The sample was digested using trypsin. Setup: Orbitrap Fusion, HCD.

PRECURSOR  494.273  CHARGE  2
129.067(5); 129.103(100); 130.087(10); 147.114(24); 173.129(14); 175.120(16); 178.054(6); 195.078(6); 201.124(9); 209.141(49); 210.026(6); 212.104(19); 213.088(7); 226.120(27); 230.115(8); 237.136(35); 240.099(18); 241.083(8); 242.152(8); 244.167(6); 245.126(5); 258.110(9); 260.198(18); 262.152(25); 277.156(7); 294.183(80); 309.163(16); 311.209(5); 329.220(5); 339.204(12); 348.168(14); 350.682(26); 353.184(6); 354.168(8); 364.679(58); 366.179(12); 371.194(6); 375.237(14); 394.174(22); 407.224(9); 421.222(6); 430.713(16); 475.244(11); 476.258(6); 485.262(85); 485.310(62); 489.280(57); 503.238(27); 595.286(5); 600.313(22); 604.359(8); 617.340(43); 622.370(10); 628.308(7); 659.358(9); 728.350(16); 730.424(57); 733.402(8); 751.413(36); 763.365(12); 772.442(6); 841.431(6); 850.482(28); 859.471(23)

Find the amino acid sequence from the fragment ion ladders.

Precursor at m/z 494.273 and 2+, hence neutral mass 986.531 Da.

Reading the y ions from the C-terminus, with water plus a proton (19.018) as the start:
y1 147.114: +128.096 = K
y2 260.198: +113.084 = L/I
y4 485.310: +225.112 = tentatively P + Q, order unknown
y5 622.370: +137.060 = H
y6 751.413: +129.043 = E
y7 850.482: +99.069 = V
Going from the last y ion to the whole peptide (MH+): 137.06 = H

b series read N-terminus first; origin at a proton (1.007):
b2 237.136: +236.129 = tentatively H + V, order unknown
b3 366.179: +129.043 = E
b4 503.238: +137.059 = H
b6 728.350: +225.112 = tentatively P + Q, order unknown
b7 841.431: +113.081 = L/I
Step from the final b ion to the whole peptide (MH+ - H2O): 128.10 = K

Putting the steps together: HVEH(225.112 Da)LK. This is not a full sequence. L = Leu or Ile.

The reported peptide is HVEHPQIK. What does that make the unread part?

- PQ: calculated 225.111, observed 225.112
Whole peptide: calculated 986.530 Da, measured 986.531.

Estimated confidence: firm, 99%
Ions assigned: y1-H2O (129.103), y1-NH3 (130.087), y1 (147.114), a2 (209.141), b2 (237.136), y2 (260.198), internal PQI (339.204), b3-H2O (348.168), b6 2+ (364.679), b3 (366.179), b7 2+ (421.222), a4 (475.244), y4 (485.310), b4 (503.238), y5 (622.370), b6 (728.350), y6-H2O (733.402), y6 (751.413), b7 (841.431), y7 (850.482)
Probable second peptide in the scan: QELQNISR/2 at m/z 494.26, with y1 (175.120), b2 (258.110), y2 (262.152), b3 (371.194), y3 (375.237), y4 (489.280), y5 (617.340), y6 (730.424), y7 (859.471)